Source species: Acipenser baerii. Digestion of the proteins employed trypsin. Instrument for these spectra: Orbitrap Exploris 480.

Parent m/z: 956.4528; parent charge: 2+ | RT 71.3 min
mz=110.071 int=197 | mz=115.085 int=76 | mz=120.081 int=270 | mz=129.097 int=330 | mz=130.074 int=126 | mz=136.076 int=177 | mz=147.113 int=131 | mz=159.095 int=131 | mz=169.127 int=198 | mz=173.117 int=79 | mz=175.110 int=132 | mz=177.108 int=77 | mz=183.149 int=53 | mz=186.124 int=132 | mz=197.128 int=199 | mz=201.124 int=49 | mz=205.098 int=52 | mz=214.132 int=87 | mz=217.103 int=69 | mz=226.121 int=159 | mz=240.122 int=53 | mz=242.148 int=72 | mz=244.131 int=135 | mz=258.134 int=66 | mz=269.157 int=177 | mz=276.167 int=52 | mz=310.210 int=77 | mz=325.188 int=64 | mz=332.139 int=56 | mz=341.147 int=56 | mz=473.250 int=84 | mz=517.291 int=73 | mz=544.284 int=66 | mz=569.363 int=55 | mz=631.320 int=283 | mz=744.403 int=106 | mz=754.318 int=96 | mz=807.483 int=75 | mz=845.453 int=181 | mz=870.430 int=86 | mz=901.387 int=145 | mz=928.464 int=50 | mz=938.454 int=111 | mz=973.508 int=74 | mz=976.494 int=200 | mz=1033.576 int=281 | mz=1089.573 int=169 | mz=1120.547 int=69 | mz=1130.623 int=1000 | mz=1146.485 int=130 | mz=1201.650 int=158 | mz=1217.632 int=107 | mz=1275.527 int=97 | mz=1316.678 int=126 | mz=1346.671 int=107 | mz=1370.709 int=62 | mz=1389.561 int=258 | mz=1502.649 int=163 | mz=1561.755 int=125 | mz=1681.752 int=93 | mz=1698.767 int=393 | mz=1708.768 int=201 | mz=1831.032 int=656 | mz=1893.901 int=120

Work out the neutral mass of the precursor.
Computed: 1910.891 Da. Method: (m/z − 1.00728) × 2.

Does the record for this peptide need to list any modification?
Modified: yes (methylthio (MMTS) blocking on C11).

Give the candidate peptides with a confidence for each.
NVPVLNENMFC[Methylthio]TEVTR (strong, 90%)

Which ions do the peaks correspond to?
120.081 F immonium, 186.124 a2, 276.167 y2, 754.318 y6, 901.387 y7, 1146.485 y9, 1275.527 y10, 1389.561 y11, 1502.649 y12, 1681.752 y14-NH3, 1698.767 y14

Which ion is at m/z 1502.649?
It is y12 at m/z 1502.649: the last 12 residues (LNENMFCTEVTR), charge 1+.

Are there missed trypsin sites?
No, none.

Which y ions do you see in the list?
y2, y6, y7, y9, y10, y11, y12 and y14.

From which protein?
Haptoglobin (EOD39_4863, A0A444UGK7, Acipenser ruthenus), residues 169 to 184.